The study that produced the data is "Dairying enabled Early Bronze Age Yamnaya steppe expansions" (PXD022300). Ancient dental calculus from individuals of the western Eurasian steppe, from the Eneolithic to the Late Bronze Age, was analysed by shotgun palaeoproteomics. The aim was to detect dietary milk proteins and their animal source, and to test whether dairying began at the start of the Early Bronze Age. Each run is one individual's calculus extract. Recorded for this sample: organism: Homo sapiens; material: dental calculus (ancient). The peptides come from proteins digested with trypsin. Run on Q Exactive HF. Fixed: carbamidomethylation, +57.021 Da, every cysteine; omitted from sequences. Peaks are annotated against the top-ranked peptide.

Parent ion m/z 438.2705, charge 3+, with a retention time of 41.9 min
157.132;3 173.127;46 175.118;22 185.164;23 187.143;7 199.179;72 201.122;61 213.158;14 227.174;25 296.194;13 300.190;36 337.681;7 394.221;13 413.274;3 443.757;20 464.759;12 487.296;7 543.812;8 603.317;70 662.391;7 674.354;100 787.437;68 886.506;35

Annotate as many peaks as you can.
674.354 (y7) | 199.179 (a2) | 603.317 (y6) | 787.437 (y8) | 201.122 (internal LS) | 173.127 (internal LS-CO) | 300.190 (internal SIV) | 886.506 (y9) | 227.174 (b2) | 185.164 (internal IV-CO) | 175.118 (y1) | 443.757 (y9++) | 213.158 (internal IV) | 394.221 (y8++) | 296.194 (b3-H2O) | 543.812 (y11++) | 337.681 (y7++) | 413.274 (internal LSIV)

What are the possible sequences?
ILSIVLAGGEGKR
Estimated confidence: 99%

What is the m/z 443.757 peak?
That peak, m/z 443.757, is y9++: the last 9 residues (VLAGGEGKR), charge 2+.

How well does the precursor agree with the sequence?
m/z (calc) = 438.2698; error = +1.7 ppm.